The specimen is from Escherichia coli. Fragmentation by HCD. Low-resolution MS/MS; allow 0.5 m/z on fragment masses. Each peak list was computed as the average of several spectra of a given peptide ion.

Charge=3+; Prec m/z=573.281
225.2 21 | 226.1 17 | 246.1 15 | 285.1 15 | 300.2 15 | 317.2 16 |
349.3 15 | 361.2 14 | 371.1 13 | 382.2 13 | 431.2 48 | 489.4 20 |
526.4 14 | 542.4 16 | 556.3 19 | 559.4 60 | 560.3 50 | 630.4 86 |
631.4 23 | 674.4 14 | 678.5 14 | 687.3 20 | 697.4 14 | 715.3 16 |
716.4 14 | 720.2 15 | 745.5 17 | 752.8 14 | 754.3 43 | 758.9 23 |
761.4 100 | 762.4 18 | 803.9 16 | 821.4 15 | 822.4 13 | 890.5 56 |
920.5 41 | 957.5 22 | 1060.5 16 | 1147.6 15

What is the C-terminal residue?
R, that is, arginine.

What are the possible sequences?
NAGGVATSGLEMAQNAAR, probability 99%

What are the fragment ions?
b3-H2O (225.2), y2 (246.1), b4 or y3-NH3 (300.2), y3 (317.2), b9-H2O²⁺ (349.3), b5-NH3 (382.2), y4 (431.2), y5-NH3 (542.4), y5 (559.4), y6 (630.4), y6+i (631.4), b9-H2O (697.4), b9 (715.3), y7 (761.4), y7+i (762.4), y8 (890.5), b11 (957.5), y10 (1060.5), y11 (1147.6)

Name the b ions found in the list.
b9 and b11.

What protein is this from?
NADP-specific glutamate dehydrogenase (gdhA, P00370), residues 373 to 390.

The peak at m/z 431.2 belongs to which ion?
Ion: y4. m/z: 431.2. Corresponds to the last 4 residues (NAAR), charge 1+.